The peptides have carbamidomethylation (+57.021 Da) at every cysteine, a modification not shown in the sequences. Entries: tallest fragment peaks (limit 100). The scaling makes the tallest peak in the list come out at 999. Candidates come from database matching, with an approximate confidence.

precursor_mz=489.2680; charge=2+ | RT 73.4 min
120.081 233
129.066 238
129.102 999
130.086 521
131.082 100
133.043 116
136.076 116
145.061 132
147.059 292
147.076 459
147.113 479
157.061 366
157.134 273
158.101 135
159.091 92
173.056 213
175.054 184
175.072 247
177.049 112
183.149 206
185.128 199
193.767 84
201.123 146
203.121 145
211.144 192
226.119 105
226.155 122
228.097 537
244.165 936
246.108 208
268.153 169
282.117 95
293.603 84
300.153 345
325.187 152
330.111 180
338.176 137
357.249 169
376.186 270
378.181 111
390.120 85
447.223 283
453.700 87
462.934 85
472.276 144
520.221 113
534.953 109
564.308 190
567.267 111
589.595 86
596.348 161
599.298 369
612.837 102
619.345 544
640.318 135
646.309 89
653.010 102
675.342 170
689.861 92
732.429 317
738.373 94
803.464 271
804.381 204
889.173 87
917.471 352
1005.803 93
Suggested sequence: SSALFDIPK 0.99
Formula: C45H72N10O14
Precursor mass error: -1.5 ppm
Intensity explained: 49%
Bonds covered: 7 of 8
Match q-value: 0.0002
Protein's organism: Trichoplusia ni
Precursor neutral mass: 976.521 Da
Residues whose order the peaks leave open: none
Assigned peaks:
* 147.113 = y1+
* 244.165 = y2+
* 357.249 = y3+
* 472.276 = y4+
* 619.345 = y5+
* 732.429 = y6+
* 803.464 = y7+
* 175.072 = b2+
* 246.108 = b3+
* 129.102 = y1-H2O+
* 130.086 = y1-NH3+
* 226.155 = y2-H2O+
* 157.061 = b2-H2O+
* 228.097 = b3-H2O+
* 147.076 = a2+
* 376.186 = internal LFD
* 447.223 = internal ALFD
* 120.081 = imm. F

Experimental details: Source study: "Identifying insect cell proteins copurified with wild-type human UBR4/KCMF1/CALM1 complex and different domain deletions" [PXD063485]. organism=Trichoplusia ni. Sample conditions: strain: High Five cells; material: purified recombinant human UBR4/KCMF1/CALM1 complex with copurified insect proteins; extract: HisTrap affinity and size-exclusion purification. Digestion was done with trypsin. Spectra were acquired by HCD fragmentation; the instrument was Orbitrap Exploris 480.